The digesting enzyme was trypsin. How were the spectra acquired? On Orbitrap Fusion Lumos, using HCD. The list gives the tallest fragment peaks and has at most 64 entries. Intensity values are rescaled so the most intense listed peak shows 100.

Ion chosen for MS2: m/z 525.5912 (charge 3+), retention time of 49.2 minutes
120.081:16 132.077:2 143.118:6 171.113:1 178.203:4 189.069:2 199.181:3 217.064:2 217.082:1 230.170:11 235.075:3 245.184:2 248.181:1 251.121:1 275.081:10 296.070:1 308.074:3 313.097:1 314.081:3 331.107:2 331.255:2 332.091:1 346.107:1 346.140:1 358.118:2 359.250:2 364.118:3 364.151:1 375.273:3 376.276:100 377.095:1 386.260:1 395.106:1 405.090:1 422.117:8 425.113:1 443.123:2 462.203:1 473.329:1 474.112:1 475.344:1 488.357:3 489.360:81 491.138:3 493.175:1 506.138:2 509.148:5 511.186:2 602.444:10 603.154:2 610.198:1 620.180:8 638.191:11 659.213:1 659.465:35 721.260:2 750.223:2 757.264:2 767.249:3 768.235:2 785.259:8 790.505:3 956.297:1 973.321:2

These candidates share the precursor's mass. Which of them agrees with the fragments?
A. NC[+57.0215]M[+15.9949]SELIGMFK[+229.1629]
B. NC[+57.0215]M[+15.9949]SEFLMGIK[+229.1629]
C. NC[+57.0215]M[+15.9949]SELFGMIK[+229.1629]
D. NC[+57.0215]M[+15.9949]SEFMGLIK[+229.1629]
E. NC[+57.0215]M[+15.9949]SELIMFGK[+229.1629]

The peptide is NC[+57.0215]M[+15.9949]SEFMGLIK[+229.1629] (D). Matched b and y ion counts: 5 for A, 9 for B, 7 for C, 12 for D and 5 for E.

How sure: 99%
Assigned peaks: {"imm. F": 120.081, "internal GL-CO": 143.118, "internal GL": 171.113, "internal MG": 189.069, "internal M[+15.9949]S-H2O": 217.064, "internal SE": 217.082, "whole tag": 230.170, "internal M[+15.9949]S": 235.075, "y2^2+": 245.184, "b2": 275.081, "internal C[+57.0215]M[+15.9949]": 308.074, "internal M[+15.9949]SE-H2O": 346.107, "internal SEF-H2O": 346.140, "b3-CH4SO": 358.118, "y1-NH3": 359.250, "internal M[+15.9949]SE": 364.118, "internal SEF": 364.151, "y1": 376.276, "internal C[+57.0215]M[+15.9949]S-H2O": 377.095, "internal C[+57.0215]M[+15.9949]S": 395.106, "b3-NH3": 405.090, "b3": 422.117, "y2": 489.360, "b4-H2O": 491.138, "b4": 509.148, "internal M[+15.9949]SEF": 511.186, "y3": 602.444, "a5": 610.198, "b5-H2O": 620.180, "b5": 638.191, "y4": 659.465, "b6-CH4SO": 721.260, "a6": 757.264, "b6-H2O": 767.249, "b6-NH3": 768.235, "b6": 785.259, "y5": 790.505, "b8-NH3": 956.297, "b8": 973.321}